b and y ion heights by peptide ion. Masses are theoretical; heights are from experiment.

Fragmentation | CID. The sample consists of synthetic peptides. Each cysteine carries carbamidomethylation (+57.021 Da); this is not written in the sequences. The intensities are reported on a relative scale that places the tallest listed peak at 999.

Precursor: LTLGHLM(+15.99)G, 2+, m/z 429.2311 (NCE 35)
215.14 / 360 b2
223.07 / 30 y2
265.62 / 10 y5++
322.17 / 100 y6++
336.16 / 40 y3
372.69 / 40 y7++
385.24 / 10 b4
391.72 / 220 b7++
473.22 / 20 y4
522.30 / 30 b5
530.24 / 240 y5
635.39 / 30 b6
643.32 / 999 y6
744.37 / 140 y7

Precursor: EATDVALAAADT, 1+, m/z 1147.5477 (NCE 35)
516.23 / 10 b5
561.29 / 40 y6
587.27 / 30 b6
632.33 / 40 y7
700.35 / 180 b7
771.39 / 500 b8
842.43 / 889 b9
913.46 / 999 b10
947.47 / 10 y10
1028.49 / 739 b11

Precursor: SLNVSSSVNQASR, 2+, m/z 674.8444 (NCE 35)
201.12 / 10 b2
262.15 / 90 y2
315.17 / 160 b3
333.19 / 100 y3
414.23 / 240 b4
461.25 / 80 y4
501.27 / 130 b5
575.29 / 729 y5
588.30 / 60 b6
761.39 / 310 y7
774.40 / 100 b8
848.42 / 410 y8
888.44 / 40 b9
935.45 / 999 y9
1016.50 / 90 b10
1034.52 / 130 y10
1087.54 / 100 b11
1148.57 / 70 y11
1174.57 / 60 b12

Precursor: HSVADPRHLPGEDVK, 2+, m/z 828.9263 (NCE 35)
324.17 / 20 b3
361.21 / 10 y3
395.20 / 20 b4
490.25 / 10 y4
510.23 / 490 b5
574.31 / 30 y10++
584.30 / 20 b11++
644.33 / 120 y6
706.34 / 170 b13++
716.88 / 20 y13++
755.87 / 100 b14++
757.41 / 30 y7
760.40 / 50 y14++
763.38 / 30 b7
894.47 / 30 y8
900.44 / 20 b8
1013.53 / 90 b9
1147.62 / 999 y10
1262.65 / 20 y11
1296.64 / 10 b12
1333.69 / 10 y12
1411.67 / 30 b13